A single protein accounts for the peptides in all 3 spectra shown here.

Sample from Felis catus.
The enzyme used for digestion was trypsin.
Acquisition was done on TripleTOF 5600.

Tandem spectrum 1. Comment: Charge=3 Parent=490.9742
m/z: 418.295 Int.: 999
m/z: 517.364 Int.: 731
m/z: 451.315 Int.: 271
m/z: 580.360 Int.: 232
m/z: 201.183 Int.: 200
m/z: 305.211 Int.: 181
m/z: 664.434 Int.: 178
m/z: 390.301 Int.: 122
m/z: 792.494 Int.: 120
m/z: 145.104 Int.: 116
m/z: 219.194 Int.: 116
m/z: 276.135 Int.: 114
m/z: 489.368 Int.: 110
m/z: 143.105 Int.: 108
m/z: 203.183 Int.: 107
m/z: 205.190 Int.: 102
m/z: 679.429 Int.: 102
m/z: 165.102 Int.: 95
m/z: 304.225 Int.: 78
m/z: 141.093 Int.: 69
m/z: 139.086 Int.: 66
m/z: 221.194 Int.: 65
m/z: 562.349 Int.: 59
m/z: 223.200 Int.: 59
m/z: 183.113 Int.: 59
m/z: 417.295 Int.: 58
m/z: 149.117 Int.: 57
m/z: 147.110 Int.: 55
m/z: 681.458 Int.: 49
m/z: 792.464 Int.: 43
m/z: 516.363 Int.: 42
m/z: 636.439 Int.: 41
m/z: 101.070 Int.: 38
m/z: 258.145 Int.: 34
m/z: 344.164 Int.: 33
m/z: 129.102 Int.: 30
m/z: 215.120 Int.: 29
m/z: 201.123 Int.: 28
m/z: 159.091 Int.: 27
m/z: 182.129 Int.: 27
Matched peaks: 451.315 [y_1], 580.360 [y_2], 679.429 [y_3], 418.295 [b_1], 517.364 [b_2], 664.434 [b_3], 792.494 [b_4], 562.349 [y_2-H2O], 390.301 [a_1], 489.368 [a_2], 636.439 [a_3], 276.135 [int FQ], 101.070 [imm(Q)], 305.211 [whole tag]
Putative peptide: [iTRAQ8plex]-LVFQVEK[iTRAQ8plex]
P(correct): 99%

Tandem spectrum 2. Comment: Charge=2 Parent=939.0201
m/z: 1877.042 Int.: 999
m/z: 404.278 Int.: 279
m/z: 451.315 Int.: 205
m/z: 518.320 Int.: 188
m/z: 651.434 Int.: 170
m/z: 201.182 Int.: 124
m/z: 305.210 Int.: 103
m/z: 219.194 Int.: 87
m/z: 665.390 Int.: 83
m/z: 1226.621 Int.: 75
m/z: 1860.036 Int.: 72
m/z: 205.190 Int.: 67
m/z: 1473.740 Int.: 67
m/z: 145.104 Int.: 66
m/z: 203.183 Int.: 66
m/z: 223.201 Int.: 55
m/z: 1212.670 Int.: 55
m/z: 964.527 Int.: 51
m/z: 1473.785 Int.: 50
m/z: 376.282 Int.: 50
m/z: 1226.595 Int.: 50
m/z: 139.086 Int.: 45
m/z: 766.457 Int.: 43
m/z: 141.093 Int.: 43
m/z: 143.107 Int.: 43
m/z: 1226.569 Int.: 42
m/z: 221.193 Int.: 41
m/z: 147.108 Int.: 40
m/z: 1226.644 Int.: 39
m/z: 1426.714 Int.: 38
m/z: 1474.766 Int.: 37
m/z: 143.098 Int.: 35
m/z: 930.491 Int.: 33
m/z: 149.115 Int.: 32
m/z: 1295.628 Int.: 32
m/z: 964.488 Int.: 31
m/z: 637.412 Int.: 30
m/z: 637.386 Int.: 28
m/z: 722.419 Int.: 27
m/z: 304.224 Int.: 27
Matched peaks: 451.315 [y_1], 651.434 [y_3], 766.457 [y_4], 1212.670 [y_8], 1473.785 [y_10], 404.278 [b_1], 518.320 [b_2], 665.390 [b_3], 722.419 [b_4], 964.527 [b_6], 1226.621 [b_8], 1426.714 [b_10], 1295.628 [b_9-H2O], 376.282 [a_1], 637.386 [a_3], 930.491 [prec-NH3^2], 1877.042 [prec], 305.210 [whole tag]
Putative peptide: [iTRAQ8plex]-VNFGQNFDSLK[iTRAQ8plex]
P(correct): 99%

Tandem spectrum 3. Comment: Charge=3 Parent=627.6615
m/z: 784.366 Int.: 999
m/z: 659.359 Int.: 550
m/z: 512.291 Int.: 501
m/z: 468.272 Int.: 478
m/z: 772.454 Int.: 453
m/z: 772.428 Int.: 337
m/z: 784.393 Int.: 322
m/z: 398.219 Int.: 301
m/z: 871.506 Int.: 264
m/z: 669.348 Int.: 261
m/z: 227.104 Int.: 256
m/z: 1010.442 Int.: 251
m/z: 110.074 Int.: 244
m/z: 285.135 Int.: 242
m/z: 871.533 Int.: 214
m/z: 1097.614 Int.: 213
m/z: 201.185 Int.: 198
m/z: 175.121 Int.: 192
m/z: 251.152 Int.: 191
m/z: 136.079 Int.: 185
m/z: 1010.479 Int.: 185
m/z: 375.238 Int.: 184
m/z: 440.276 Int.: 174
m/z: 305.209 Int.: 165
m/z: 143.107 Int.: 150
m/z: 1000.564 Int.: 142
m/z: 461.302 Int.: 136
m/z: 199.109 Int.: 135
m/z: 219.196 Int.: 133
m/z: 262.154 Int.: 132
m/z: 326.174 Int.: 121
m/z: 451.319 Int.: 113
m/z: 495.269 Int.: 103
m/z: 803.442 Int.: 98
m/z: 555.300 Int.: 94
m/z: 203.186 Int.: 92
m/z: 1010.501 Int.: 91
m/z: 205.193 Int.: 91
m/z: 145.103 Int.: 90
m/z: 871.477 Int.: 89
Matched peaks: 175.121 [y_1], 262.154 [y_2], 375.238 [y_3], 512.291 [y_4], 659.359 [y_5], 772.454 [y_6], 871.506 [y_7], 1000.564 [y_8], 1097.614 [y_9], 468.272 [b_1], 555.300 [b_2], 669.348 [b_3], 784.366 [b_4], 1010.479 [b_6], 495.269 [y_4-NH3], 440.276 [a_1], 199.109 [int PE-CO], 227.104 [int PE], 251.152 [int HL], 285.135 [int FH], 326.174 [int PEV], 398.219 [int LFH], 110.074 [imm(H)], 136.079 [imm(Y)]
Putative peptide: [iTRAQ8plex]-YSNDPEVLFHLSR
P(correct): 99%

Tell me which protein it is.
VWFA domain-containing protein (COL6A6, A0ABI7ZNB0).